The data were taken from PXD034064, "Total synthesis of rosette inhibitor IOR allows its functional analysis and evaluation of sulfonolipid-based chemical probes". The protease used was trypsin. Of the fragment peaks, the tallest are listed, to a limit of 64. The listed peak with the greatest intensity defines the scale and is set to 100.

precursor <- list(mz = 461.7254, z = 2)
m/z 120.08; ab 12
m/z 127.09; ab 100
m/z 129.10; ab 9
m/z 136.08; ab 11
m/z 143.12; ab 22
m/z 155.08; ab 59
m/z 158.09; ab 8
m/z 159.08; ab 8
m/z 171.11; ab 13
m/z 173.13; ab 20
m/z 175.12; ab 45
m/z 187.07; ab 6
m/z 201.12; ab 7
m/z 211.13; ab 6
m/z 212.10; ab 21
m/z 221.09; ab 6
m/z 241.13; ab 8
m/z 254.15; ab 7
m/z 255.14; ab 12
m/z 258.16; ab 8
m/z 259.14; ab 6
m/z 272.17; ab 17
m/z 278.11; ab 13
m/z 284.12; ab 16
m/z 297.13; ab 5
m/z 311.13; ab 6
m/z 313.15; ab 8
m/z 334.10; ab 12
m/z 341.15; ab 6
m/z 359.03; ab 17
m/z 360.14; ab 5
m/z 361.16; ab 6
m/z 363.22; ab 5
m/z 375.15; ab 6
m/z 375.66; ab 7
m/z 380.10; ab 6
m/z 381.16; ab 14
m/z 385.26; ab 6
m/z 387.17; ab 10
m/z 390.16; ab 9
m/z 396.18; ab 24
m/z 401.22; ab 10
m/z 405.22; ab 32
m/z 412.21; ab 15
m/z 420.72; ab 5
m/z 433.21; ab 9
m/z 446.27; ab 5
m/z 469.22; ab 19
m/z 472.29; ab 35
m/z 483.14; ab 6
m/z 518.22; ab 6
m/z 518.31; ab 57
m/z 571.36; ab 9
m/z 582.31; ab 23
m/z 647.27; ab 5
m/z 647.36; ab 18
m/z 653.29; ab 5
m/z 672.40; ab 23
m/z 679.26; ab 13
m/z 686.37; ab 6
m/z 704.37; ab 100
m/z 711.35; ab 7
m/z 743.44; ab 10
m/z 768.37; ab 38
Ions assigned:
175.12: y1
469.22: y3
582.31: y4
711.35: y5
768.37: y6
433.21: y7²⁺
155.08: b2
212.10: b3
341.15: b4
158.09: y1-NH3
258.16: y2-CH4SO
405.22: y3-CH4SO
518.31: y4-CH4SO
704.37: y6-CH4SO
401.22: y7-CH4SO²⁺
127.09: a2
313.15: a4
284.12: int PGE
120.08: imm F
Possible identities:
- GPGELFM(+15.99)R [secure, 99%]
Modified residues: oxidation on M7
Formula: C40H63N11O12S
Mass error: -1.7 ppm
Cleavages seen: 6 of 7
From protein: non-specific protein-tyrosine kinase (PTSG_04679, F2U842)
Precursor neutral mass: 921.436 Da
Order taken from the database: F6-M7